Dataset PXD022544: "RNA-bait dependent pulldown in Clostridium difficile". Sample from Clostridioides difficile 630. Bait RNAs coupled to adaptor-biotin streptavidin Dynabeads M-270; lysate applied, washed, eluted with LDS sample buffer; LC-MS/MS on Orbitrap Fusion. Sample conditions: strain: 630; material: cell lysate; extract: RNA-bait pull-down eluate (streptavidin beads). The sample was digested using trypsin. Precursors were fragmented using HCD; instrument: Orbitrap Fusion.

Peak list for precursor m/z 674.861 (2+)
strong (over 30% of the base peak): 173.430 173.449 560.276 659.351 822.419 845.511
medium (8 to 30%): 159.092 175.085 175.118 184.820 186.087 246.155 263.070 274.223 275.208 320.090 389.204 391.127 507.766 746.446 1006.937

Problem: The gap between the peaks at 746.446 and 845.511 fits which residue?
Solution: Gap of 99.065 observed, consistent with residue mass 99.068 for valine (V).

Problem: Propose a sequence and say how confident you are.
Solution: M[Oxidation]DGAIVLSGDVKK
Certainty: 0.99
Other candidates: -

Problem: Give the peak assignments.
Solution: y8 at 845.511 | b4 at 391.127 | b3 at 320.090 | y7 at 746.446 | b2 at 263.070 | y2 at 275.208

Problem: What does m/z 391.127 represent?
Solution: The ion observed at m/z 391.127 is b4. It represents the first 4 residues (MDGA), charge 1+.